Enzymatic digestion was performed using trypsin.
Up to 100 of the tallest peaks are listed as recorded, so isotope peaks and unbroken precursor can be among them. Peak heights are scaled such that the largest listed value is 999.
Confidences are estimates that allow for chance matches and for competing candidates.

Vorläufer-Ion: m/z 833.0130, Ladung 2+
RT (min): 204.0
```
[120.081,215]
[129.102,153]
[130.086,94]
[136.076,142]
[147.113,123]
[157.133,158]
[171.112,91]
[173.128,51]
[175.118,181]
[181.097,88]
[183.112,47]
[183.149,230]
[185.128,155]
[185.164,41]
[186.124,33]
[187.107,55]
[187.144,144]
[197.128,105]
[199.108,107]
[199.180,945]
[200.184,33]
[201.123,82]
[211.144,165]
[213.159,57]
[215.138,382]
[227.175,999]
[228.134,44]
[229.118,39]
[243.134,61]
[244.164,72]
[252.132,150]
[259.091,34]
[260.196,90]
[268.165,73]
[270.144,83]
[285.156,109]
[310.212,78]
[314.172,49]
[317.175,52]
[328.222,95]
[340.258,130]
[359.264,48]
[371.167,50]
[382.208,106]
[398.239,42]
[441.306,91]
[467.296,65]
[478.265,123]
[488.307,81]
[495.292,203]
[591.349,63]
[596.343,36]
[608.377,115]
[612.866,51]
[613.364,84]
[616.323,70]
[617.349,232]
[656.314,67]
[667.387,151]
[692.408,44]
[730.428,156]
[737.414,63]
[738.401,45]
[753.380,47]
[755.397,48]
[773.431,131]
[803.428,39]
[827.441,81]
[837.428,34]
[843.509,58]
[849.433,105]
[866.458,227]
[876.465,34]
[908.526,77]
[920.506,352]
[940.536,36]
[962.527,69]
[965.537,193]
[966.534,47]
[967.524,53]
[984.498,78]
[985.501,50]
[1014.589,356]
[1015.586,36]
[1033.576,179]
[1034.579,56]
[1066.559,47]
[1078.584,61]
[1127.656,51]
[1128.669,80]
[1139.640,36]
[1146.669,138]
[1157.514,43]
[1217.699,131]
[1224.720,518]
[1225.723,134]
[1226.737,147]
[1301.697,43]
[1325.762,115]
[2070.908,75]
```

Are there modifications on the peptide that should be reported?
No, there is none to report.

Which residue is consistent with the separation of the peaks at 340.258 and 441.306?
The spacing of 101.048 matches threonine (T), whose residue mass is 101.048.

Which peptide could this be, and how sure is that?
LIITPLGNLIEEVIK (0.99)

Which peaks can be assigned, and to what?
147.113 y(1) | 260.196 y(2) | 359.264 y(3) | 488.307 y(4) | 617.349 y(5) | 730.428 y(6) | 843.509 y(7) | 1014.589 y(9) | 1127.656 y(10) | 1224.720 y(11) | 612.866 y(11) 2+ | 1325.762 y(12) | 227.175 b(2) | 340.258 b(3) | 441.306 b(4) | 129.102 y(1)-H2O | 130.086 y(1)-NH3 | 940.536 y(8)-NH3 | 199.180 a(2) | 268.165 int(PLG) | 285.156 int(LGN) | 310.212 int(IIT-H2O) | 328.222 int(IIT) | 382.208 int(PLGN) | 398.239 int(LGNL) | 495.292 int(PLGNL) | 608.377 int(PLGNLI) | 200.184 a(2) isotope | 1015.586 y(9) isotope | 1225.723 y(11) isotope | 1226.737 y(11) 2nd isotope

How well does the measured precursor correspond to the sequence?
The theoretical m/z is 833.0135, which gives an error of -0.6 ppm.

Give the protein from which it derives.
Adenylyl cyclase-associated protein (G4LVI8), residues 103 to 117.

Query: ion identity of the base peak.
The ion b(2) gives the peak at m/z 227.175; it corresponds to the first 2 residues (LI), charge 1+.

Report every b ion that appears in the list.
b2, b3 and b4.